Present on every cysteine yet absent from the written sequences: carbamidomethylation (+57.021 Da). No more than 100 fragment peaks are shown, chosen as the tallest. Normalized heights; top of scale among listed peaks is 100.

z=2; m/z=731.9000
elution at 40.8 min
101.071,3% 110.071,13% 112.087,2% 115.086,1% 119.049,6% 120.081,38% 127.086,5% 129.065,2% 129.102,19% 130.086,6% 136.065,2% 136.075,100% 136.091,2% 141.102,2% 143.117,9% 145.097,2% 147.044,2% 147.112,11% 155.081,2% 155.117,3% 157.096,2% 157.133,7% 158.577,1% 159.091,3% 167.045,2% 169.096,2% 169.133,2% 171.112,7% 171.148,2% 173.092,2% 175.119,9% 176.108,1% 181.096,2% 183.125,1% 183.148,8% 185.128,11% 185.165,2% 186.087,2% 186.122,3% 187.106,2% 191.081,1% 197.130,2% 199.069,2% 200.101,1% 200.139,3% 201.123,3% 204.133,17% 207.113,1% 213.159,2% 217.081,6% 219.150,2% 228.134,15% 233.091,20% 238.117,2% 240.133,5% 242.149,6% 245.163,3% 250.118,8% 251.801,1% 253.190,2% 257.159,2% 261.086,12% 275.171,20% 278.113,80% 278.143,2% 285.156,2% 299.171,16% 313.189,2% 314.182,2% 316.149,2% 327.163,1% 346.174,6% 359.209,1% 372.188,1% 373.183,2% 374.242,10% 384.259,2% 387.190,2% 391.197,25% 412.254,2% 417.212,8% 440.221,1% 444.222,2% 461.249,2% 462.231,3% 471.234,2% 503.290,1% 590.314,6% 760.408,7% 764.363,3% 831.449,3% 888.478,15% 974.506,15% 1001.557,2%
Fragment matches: [(147.112, "y1 +K"), (204.133, "y2 +G"), (275.171, "y3 +A"), (374.242, "y4 +V"), (503.290, "y5 +E"), (590.314, "y6 +S"), (831.449, "y9 +AGL"), (888.478, "y10 +G"), (1001.557, "y11 +L"), (278.113, "b2 +YN"), (391.197, "b3 +L"), (462.231, "b4 +A"), (760.408, "b8"), (129.102, "y1-H2O"), (130.086, "y1-NH3"), (186.122, "y2-H2O"), (187.106, "y2-NH3"), (257.159, "y3-H2O"), (261.086, "b2-NH3"), (373.183, "b3-H2O"), (444.222, "b4-H2O"), (250.118, "a2"), (101.071, "internal GA-CO"), (129.065, "internal GA"), (143.117, "internal LG-CO"), (157.133, "internal LA-CO"), (171.112, "internal LG"), (185.128, "internal LA"), (186.087, "internal GAG"), (199.069, "internal SE-H2O"), (200.139, "internal NL-CO"), (201.123, "internal LS"), (217.081, "internal SE"), (228.134, "internal NL"), (242.149, "internal ALG"), (299.171, "internal NLA"), (313.189, "internal ALGA"), (316.149, "internal SEV"), (412.254, "internal NLAL"), (136.075, "imm Y")]
Shortlist:
- YNLALGAGLSEVAGK | almost certain
Calculated monoisotopic mass: 1461.7827 Da; Cleavages seen: 12 of 14; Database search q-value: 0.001; Precursor neutral mass: 1461.785 Da; Order not shown by the fragments: Y1-N2, A7-G8

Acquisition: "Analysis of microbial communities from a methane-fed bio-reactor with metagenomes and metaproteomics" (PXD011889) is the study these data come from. Experimental condition: organism: bioreactor microbial community (Methylocystis, Pseudoxanthomonas, Meiothermus); treatment: methane with selenate as electron acceptor. Protease used: trypsin. MS/MS on Q Exactive Plus, fragmentation by HCD.